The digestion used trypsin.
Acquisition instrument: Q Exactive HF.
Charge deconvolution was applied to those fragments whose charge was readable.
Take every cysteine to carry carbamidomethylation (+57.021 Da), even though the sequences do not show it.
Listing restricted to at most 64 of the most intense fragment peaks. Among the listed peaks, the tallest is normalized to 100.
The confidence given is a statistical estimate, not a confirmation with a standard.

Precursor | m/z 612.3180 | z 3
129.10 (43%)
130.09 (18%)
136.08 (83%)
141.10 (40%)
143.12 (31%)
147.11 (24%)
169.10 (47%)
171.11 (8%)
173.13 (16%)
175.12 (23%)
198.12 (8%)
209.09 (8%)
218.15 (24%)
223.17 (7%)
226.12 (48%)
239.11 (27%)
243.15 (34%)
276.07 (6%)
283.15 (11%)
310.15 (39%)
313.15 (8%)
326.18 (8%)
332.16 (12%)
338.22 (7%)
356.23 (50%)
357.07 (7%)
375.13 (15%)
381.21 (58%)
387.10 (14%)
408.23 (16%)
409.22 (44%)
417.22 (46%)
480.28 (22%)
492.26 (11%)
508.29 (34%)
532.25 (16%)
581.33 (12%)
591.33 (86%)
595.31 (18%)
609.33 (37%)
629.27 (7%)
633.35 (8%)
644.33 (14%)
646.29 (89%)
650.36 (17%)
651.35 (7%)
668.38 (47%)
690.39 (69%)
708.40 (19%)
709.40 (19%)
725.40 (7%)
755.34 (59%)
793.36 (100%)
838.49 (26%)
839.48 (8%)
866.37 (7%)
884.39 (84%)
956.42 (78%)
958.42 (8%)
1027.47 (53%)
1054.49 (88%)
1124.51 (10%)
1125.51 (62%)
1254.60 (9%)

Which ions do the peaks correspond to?
147.11 -> y1, 218.15 -> y2, 381.21 -> y3, 480.28 -> y4, 595.31 -> y5, 755.34 -> y6, 884.39 -> y7, 1054.49 -> y9, 1254.60 -> y11, 243.15 -> b2, 356.23 -> b3, 668.38 -> b6, 838.49 -> b8, 129.10 -> y1-H2O, 130.09 -> y1-NH3, 866.37 -> y7-H2O, 226.12 -> b2-NH3, 338.22 -> b3-H2O, 650.36 -> b6-H2O, 651.35 -> b6-NH3, 326.18 -> b6-NH3++, 313.15 -> int(PQS), 375.13 -> int(CDV), 136.08 -> imm. Y

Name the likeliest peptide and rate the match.
NKIPQSLGLECDVYAK
Est. probability: 0.99

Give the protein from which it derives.
Cystathionine beta-synthase (BJF96_g3235, A0A444RSI8), residues 32 to 47.